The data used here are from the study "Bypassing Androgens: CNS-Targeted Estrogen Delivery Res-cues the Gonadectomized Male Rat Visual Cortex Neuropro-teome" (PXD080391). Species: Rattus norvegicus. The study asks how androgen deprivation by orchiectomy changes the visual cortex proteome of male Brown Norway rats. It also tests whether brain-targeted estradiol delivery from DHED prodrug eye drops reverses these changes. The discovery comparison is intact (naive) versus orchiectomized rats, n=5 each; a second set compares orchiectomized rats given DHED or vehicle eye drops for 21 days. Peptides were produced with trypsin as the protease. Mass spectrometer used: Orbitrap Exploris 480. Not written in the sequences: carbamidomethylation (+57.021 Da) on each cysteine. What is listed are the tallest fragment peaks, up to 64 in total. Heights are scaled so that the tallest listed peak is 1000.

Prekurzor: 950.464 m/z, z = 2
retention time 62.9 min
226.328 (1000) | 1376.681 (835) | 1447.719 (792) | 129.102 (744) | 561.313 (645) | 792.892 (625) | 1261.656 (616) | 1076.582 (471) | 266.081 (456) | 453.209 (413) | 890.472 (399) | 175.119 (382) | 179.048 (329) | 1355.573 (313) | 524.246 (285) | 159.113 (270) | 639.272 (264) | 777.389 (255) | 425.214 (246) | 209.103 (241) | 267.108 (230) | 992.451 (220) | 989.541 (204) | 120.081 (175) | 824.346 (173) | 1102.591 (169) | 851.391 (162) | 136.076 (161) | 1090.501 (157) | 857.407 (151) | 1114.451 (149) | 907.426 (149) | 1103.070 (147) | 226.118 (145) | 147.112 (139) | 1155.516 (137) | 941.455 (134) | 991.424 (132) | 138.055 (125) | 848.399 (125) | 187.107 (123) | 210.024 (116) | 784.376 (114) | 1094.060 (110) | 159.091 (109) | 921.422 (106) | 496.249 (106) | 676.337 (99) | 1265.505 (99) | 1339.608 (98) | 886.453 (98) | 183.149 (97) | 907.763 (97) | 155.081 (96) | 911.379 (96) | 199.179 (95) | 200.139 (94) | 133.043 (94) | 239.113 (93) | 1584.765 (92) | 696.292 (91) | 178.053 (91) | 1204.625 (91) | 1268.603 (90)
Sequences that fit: {"SVEHADGQSVLTDSLWR": "almost certain, 99%"}
Mods: none; Share of listed intensity explained: 60%; Measured neutral mass: 1898.913 Da; Order not fixed by the main ion series: S1-V2, S14-W16
Identified fragments:
imm(W) 159.091
a2 159.113
y1 175.119
b2 187.107
internal HA 209.103
internal EH-28 239.113
internal EH 267.108
a4 425.214
b4 453.209
a5 496.249
b5 524.246
y4 561.313
b6 639.272
y5 676.337
b7 696.292
y6 777.389
y14-17(2+) 784.376
y14(2+) 792.892
b8 824.346
y15-18(2+) 848.399
y15(2+) 857.407
y7 890.472
b9 911.379
parent-18(2+) 941.455
y8 989.541
b10-18 992.451
y9 1076.582
y10 1204.625
y11 1261.656
b13 1339.608
y12 1376.681
y13 1447.719
y14 1584.765